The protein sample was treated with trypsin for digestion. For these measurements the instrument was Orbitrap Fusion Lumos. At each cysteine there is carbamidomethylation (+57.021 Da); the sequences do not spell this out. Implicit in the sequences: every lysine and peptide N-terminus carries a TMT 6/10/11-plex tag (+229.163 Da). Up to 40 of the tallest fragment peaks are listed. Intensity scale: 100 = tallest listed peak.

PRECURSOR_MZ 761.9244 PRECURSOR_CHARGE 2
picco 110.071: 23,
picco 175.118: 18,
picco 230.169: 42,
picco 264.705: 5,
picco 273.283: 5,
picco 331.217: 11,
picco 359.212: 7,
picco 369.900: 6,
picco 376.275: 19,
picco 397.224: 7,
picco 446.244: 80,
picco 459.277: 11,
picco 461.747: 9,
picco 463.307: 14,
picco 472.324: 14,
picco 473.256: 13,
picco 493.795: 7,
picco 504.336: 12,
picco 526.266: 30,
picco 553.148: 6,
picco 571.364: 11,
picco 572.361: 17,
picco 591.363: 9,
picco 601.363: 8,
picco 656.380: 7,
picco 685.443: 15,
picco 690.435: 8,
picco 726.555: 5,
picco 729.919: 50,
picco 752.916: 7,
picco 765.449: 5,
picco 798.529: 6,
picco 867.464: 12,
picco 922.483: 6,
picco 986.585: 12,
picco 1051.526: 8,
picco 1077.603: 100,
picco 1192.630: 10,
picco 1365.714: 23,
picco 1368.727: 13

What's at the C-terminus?
R (arginine).

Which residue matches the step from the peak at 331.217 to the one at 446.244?
Between the peaks lies a gap of 115.027, matching aspartate (D), for which the residue mass is 115.027.

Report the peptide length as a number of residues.
Peptide length = 11 residues.

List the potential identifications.
TDPLHEELLAR (confident)

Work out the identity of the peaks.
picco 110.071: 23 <imm. H>,
picco 175.118: 18 <y1>,
picco 230.169: 42 <whole tag>,
picco 264.705: 5 <unknown>,
picco 273.283: 5 <unknown>,
picco 331.217: 11 <b1>,
picco 359.212: 7 <unknown>,
picco 369.900: 6 <unknown>,
picco 376.275: 19 <unknown>,
picco 397.224: 7 <b5(2+)>,
picco 446.244: 80 <b2>,
picco 459.277: 11 <unknown>,
picco 461.747: 9 <b6(2+)>,
picco 463.307: 14 <unknown>,
picco 472.324: 14 <y4>,
picco 473.256: 13 <unknown>,
picco 493.795: 7 <unknown>,
picco 504.336: 12 <unknown>,
picco 526.266: 30 <b7(2+)>,
picco 553.148: 6 <unknown>,
picco 571.364: 11 <unknown>,
picco 572.361: 17 <unknown>,
picco 591.363: 9 <unknown>,
picco 601.363: 8 <y5>,
picco 656.380: 7 <b4>,
picco 685.443: 15 <unknown>,
picco 690.435: 8 <unknown>,
picco 726.555: 5 <unknown>,
picco 729.919: 50 <unknown>,
picco 752.916: 7 <precursor-H2O(2+)>,
picco 765.449: 5 <unknown>,
picco 798.529: 6 <unknown>,
picco 867.464: 12 <y7>,
picco 922.483: 6 <b6>,
picco 986.585: 12 <unknown>,
picco 1051.526: 8 <b7>,
picco 1077.603: 100 <y9>,
picco 1192.630: 10 <y10>,
picco 1365.714: 23 <unknown>,
picco 1368.727: 13 <unknown>

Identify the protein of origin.
Sarcosine dehydrogenase (SARDH, A0ABI7VTS0), residues 555 to 565.

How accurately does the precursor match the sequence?
The expected m/z is 761.9250, making the error -0.8 ppm.